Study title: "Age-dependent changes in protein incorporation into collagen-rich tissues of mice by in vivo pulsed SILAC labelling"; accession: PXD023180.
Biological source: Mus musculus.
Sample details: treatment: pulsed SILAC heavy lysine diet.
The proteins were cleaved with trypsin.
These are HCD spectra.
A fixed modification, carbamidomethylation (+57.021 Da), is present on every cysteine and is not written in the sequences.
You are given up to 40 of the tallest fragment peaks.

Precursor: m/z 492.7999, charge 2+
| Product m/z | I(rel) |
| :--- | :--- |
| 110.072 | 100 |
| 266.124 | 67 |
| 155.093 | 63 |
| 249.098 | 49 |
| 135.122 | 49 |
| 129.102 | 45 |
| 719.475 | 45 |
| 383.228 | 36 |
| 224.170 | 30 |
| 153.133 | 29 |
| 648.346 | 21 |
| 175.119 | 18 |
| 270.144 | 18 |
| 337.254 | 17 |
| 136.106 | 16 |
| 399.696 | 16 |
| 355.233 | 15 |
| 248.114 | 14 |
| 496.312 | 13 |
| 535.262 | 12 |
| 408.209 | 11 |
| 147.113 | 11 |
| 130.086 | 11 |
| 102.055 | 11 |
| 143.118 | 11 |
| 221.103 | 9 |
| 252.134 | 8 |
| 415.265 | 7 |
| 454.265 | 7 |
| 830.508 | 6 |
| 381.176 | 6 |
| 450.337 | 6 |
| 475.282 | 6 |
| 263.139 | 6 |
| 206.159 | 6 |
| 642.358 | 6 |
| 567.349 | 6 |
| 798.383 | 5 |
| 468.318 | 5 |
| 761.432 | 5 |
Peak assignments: 153.13 y1, 224.17 y2, 337.25 y3, 450.34 y4, 719.48 y7, 266.12 b2, 535.26 b5, 648.35 b6, 761.43 b7, 135.12 y1-18, 136.11 y1-17, 206.16 y2-18, 830.51 y8-17, 415.27 y8-18^2, 248.11 b2-18, 249.10 b2-17, 252.13 internal PTA-18, 270.14 internal PTA, 383.23 internal PTAI, 496.31 internal PTAII, 567.35 internal PTAIIA, 110.07 H immonium
Possible sequences:
1. HQPTAIIAK(+6), probability 0.99
Mods: a heavy SILAC label on K9
Chemical formula: C38[13C]6H75N13O12
Intensity explained: 68%
Bonds covered: 5 of 8
From protein: Transketolase (Tkt, P40142)
Location: 233-241
Organism: Mus musculus
Order not fixed by the main ion series: H1-Q2, P3-A5